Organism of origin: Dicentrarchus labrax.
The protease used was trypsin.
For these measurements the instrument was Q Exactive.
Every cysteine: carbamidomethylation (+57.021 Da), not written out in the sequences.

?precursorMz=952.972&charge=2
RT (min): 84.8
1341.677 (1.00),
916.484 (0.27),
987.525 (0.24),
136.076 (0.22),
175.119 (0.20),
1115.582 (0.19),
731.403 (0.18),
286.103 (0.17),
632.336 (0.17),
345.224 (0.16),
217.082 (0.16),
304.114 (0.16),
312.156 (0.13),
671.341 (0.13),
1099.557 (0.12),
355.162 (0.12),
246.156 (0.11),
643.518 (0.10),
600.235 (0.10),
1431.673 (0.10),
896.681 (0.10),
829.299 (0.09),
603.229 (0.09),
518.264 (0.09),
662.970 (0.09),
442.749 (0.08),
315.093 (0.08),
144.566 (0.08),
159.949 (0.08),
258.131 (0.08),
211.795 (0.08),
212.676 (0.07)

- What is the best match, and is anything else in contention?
  LSESFPEQAGQVTADVAR (confidence 99%)

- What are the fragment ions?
  175.119: y1; 246.156: y2; 345.224: y3; 632.336: y6; 731.403: y7; 916.484: y9; 987.525: y10; 1115.582: y11; 1341.677: y13; 671.341: y13++; 312.156: b3-H2O; 217.082: SE internal; 286.103: SES-H2O internal; 304.114: SES internal; 355.162: PEQ internal

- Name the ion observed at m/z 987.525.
  The signal at m/z 987.525 corresponds to y10, namely the last 10 residues (AGQVTADVAR), charge 1+.

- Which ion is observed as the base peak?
  Assignment for m/z 1341.677: y13, i.e. the last 13 residues (PEQAGQVTADVAR), charge 1+.